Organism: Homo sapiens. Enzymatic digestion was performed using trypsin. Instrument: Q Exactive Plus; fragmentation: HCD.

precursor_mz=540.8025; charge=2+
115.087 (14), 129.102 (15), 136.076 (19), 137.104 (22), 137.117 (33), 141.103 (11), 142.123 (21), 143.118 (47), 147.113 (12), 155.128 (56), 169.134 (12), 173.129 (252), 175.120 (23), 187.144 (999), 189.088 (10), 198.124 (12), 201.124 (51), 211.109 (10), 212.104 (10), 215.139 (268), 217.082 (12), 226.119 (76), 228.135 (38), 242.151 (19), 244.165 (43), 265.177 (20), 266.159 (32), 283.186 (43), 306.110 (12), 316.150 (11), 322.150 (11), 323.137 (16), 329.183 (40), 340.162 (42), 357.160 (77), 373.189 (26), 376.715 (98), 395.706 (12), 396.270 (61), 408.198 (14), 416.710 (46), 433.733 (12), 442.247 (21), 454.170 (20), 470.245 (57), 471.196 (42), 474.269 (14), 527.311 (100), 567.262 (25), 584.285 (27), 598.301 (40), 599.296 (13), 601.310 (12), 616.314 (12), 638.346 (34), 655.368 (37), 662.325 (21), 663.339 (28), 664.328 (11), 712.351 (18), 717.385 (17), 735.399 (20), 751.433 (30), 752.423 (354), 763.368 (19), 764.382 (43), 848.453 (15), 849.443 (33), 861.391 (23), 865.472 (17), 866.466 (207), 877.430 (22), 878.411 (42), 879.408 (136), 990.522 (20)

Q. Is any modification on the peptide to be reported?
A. Yes - a heavy SILAC label on K9.

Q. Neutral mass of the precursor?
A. The neutral mass is 1079.590 Da, from (m/z − 1.00728) × 2.

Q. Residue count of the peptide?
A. 9 residues.

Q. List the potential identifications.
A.
  TLNPQMLQK(+8) (0.99)

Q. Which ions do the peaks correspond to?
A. 155.128 -> y1, 283.186 -> y2, 396.270 -> y3, 527.311 -> y4, 655.368 -> y5, 752.423 -> y6, 376.715 -> y6 2+, 866.466 -> y7, 433.733 -> y7 2+, 215.139 -> b2, 329.183 -> b3, 137.117 -> y1-H2O, 265.177 -> y2-H2O, 266.159 -> y2-NH3, 638.346 -> y5-NH3, 735.399 -> y6-NH3, 849.443 -> y7-NH3, 187.144 -> a2, 198.124 -> PQ-CO internal, 212.104 -> NP internal, 226.119 -> PQ internal, 228.135 -> LN internal, 242.151 -> LQ internal, 340.162 -> NPQ internal, 357.160 -> PQM internal, 373.189 -> QML internal, 470.245 -> PQML internal, 598.301 -> PQMLQ internal

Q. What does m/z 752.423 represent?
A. The peak at m/z 752.423 belongs to y6, i.e. the last 6 residues (PQMLQK), charge 1+.

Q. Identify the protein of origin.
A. Protein SDA1 homolog (SDAD1, Q9NVU7), residues 441 to 449.

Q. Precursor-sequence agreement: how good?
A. Using the theoretical m/z of 540.8017, one obtains an error of +1.5 ppm.

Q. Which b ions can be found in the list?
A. b2 and b3.